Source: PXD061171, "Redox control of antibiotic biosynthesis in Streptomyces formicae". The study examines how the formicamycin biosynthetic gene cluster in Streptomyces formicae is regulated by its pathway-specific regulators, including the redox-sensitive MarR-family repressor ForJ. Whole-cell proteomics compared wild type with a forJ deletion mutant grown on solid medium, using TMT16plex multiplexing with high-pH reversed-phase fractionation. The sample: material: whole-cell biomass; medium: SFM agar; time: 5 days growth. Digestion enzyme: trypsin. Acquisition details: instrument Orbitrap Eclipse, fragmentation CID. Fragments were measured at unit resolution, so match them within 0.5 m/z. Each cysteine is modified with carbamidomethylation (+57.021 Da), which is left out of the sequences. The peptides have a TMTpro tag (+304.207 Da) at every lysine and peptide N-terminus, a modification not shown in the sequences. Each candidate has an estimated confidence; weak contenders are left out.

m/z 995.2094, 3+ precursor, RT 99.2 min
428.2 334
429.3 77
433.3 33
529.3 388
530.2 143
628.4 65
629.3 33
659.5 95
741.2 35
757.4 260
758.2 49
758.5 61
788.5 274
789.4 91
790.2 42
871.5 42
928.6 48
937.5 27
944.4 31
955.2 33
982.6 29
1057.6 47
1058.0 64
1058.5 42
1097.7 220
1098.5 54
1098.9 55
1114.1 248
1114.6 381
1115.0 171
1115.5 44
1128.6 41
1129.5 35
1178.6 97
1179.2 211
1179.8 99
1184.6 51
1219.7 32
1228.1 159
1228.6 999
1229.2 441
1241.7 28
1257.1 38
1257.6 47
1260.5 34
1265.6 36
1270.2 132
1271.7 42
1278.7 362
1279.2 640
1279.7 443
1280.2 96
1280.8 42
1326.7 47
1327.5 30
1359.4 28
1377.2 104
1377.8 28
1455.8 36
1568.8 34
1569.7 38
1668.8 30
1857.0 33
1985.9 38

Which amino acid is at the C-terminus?
Residue: arginine (R).

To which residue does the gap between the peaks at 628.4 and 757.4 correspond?
A residue mass of 129.0, that of glutamate (E), matches the observed gap of 129.0.

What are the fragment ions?
| m/z | ion |
|---|---|
| 428.2 | y4 |
| 429.3 | y4 iso1 |
| 433.3 | b1 |
| 529.3 | y5 |
| 530.2 | y5 iso1 |
| 628.4 | y6 |
| 629.3 | y6 iso1 |
| 659.5 | b3 |
| 757.4 | y7 |
| 788.5 | b4 |
| 789.4 | b4 iso1 |
| 928.6 | b14^2+ |
| 982.6 | y9-NH3 |
| 1057.6 | b16^2+ |
| 1097.7 | b7 |
| 1114.6 | b17^2+ |
| 1128.6 | y10 |
| 1129.5 | y10 iso1 |
| 1178.6 | b18^2+ |
| 1184.6 | b8 |
| 1228.6 | b19^2+ |
| 1241.7 | y11 |
| 1271.7 | b9 |
| 1278.7 | b20^2+ |
| 1377.2 | b22^2+ |
| 1985.9 | y18 |

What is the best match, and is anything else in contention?
QLLEPLVSSQDLDLEEIEVTPVGR
Estimated confidence: 0.99

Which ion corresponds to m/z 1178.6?
That peak, m/z 1178.6, is b18^2+: the first 18 residues (QLLEPLVSSQDLDLEEIE), charge 2+.

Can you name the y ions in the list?
y4, y5, y6, y7, y10, y11 and y18.